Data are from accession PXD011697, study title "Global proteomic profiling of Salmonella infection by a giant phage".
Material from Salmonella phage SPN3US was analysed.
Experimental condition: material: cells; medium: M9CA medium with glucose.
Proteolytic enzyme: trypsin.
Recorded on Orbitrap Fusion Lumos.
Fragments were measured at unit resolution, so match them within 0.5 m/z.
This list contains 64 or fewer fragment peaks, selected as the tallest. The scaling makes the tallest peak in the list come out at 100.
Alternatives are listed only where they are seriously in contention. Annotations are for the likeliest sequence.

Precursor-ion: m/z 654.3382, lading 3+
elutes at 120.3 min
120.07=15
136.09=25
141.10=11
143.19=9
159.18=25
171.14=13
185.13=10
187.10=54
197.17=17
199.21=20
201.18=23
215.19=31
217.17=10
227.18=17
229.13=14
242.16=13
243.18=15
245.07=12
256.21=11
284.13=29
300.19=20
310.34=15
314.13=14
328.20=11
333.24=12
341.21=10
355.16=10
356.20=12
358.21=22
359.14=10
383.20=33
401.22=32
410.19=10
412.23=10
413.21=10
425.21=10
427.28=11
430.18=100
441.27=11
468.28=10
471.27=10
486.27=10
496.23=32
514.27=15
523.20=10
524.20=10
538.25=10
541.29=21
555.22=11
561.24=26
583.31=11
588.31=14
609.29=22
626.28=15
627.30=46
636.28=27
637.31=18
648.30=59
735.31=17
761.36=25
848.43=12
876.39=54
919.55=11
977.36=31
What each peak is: b2 = 187.10, b3 = 300.19, y2 = 333.24, b4-H2O = 383.20, b4 = 401.22, y3-H2O = 412.23, y3-NH3 = 413.21, y3 = 430.18, a5 = 486.27, b5-H2O = 496.23, b5 = 514.27, y4 = 561.24, b6-H2O = 609.29, b6 = 627.30, y5 = 648.30, y6 = 761.36, y7 = 876.39, y8 = 977.36
Sequence: GELTIIEDLTDLSMPWK
Probability: 99%
Chemical formula: C88H141N19O29S
Intensity explained: 47%
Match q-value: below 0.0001
Source protein: Putative tail sheath protein (SPN3US_0256, G5DEZ9)
Position in protein: 526-542
Order not fixed by the main ion series: G1-E2, E7-L9, W16-K17